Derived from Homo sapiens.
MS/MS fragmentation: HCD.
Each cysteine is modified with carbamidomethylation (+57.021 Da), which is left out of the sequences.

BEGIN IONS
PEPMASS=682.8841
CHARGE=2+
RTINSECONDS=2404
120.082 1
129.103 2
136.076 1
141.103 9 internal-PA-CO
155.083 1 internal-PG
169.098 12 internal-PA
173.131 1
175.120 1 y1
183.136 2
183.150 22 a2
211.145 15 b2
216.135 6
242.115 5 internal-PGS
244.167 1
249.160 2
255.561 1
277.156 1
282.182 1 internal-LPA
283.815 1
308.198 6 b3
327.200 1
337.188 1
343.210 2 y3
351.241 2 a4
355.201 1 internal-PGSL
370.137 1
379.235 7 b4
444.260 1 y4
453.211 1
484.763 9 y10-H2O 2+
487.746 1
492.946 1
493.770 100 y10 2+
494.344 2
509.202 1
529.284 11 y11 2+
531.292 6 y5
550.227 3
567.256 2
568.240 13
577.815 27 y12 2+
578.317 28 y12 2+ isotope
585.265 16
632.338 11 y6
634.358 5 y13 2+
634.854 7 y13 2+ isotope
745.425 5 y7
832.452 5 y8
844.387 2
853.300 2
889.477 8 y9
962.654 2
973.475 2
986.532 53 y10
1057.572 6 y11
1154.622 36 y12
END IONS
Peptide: PLPAPGSLTSTPAR
P(correct): 99%
PTMs: none; Molecular formula: C60H101N17O19; Intensity explained: 85%; Cleavages seen: 12 of 13; Measured neutral mass: 1363.754 Da; Residues the ladder does not order: P12-A13